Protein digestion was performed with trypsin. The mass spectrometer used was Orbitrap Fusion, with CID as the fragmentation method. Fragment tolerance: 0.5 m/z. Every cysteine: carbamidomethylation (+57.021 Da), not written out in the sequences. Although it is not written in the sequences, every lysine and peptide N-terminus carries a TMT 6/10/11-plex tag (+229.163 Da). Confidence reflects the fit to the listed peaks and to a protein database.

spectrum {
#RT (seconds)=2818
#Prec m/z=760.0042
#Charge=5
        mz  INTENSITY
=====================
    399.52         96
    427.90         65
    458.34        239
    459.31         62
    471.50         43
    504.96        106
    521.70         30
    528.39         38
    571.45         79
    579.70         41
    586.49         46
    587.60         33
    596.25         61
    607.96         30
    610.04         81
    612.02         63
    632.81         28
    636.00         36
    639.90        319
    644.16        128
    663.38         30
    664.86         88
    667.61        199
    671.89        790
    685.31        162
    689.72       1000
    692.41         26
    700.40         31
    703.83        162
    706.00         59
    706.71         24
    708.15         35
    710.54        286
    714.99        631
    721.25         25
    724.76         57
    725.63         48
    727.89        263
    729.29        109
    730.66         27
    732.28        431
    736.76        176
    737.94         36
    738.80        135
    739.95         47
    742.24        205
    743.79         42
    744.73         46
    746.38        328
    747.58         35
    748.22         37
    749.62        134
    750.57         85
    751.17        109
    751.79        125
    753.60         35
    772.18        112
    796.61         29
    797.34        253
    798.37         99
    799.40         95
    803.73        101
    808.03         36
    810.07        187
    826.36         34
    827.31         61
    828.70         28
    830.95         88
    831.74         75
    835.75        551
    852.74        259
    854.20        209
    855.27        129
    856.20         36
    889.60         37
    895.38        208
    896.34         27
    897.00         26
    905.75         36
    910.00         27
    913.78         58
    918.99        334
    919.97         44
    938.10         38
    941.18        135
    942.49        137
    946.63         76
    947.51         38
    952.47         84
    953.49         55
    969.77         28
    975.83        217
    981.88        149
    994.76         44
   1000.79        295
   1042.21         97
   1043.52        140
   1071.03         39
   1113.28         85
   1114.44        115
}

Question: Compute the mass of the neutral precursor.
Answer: (m/z − 1.00728) × 5 = 3794.985 Da.

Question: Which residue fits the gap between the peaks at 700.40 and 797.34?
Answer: Gap: 96.94 | Match: proline (P) | Residue mass: 97.05

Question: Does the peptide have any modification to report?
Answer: The answer is no.

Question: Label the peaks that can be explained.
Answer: 458.34 is y4, 700.40 is y6 +NQ, 797.34 is y7 +P, 854.20 is y8 +G, 685.31 is y13^2, 738.80 is y18^3, 895.38 is b21^3, 918.99 is b22^3 +A, 459.31 is y4+i, 798.37 is y7+i, 855.27 is y8+i

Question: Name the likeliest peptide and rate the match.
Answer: GPPRPRPAPAVGEAEDKENQQATSGPNQPSVR (secure, 99%)

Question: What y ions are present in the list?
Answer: y4, y6, y7, y8, y13 and y18.

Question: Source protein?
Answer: Y-box-binding protein 3 (YBX3, P16989), residues 295 to 326.

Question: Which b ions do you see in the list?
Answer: b21 and b22.